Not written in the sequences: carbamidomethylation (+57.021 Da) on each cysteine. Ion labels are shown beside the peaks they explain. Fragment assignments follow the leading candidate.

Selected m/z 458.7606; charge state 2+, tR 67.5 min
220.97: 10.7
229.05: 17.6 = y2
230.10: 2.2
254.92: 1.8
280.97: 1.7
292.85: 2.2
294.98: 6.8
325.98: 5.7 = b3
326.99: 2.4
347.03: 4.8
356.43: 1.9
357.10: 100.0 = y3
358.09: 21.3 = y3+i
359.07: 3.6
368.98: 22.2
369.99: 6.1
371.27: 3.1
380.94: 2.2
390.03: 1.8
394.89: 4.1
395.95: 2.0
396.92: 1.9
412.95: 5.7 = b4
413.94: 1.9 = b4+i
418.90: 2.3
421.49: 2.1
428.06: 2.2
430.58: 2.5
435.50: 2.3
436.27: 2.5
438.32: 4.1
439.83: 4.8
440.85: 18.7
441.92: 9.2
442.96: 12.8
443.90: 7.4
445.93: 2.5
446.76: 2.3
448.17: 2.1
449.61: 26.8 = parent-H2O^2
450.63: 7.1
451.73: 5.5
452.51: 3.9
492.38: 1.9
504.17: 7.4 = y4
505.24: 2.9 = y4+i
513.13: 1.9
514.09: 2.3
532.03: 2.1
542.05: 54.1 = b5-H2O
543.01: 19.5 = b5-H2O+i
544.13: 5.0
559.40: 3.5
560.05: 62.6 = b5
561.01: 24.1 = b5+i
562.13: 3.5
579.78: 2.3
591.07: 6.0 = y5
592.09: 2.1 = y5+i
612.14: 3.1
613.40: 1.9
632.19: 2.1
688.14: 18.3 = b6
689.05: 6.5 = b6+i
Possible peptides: {"(pyro)-QLTSFKPL": 0.80}
Observed mass: 915.507 Da

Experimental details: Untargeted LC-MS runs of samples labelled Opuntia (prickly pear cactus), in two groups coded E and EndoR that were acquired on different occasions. For digestion, trypsin was used. Which fragmentation method? CID. The fragment scans are low resolution (about ±0.5 m/z).